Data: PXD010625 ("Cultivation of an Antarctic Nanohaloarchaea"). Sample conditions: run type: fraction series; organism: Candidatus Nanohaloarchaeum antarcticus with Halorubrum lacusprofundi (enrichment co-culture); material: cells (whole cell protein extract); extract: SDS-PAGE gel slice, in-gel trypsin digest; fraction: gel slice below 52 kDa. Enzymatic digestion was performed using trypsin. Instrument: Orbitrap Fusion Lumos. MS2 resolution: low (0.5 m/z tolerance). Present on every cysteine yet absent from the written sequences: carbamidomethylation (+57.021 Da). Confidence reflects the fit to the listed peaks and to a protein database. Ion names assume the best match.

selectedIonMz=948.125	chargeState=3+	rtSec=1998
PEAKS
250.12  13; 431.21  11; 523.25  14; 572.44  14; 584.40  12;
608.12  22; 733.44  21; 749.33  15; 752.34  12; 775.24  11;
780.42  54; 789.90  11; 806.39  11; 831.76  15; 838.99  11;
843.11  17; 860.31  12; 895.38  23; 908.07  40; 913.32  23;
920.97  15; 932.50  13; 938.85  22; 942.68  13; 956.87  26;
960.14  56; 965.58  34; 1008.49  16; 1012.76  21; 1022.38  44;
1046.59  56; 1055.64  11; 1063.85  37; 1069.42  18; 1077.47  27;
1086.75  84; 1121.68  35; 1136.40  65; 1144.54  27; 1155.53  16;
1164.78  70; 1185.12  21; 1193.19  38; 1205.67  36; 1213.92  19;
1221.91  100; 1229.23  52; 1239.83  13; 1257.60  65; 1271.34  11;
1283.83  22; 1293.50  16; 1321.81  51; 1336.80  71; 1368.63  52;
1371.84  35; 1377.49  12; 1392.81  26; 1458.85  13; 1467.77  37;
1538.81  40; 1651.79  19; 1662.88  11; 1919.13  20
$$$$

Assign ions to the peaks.
431.21 -> y5, 780.42 -> y8, 895.38 -> y9, 1008.49 -> y10, 1121.68 -> y11, 1458.85 -> y14, 908.07 -> y17(2+), 965.58 -> y18(2+), 1022.38 -> y19(2+), 1086.75 -> y20(2+), 1136.40 -> y21(2+), 1193.19 -> y22(2+), 1221.91 -> y23(2+), 1257.60 -> y24(2+), 1321.81 -> y25(2+), 1371.84 -> y26(2+), 572.44 -> b6, 913.32 -> b9, 1077.47 -> y20-H2O(2+)

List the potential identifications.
{"VTEAGNVEIDEARAHELLDGYEAAGGR": "99%"}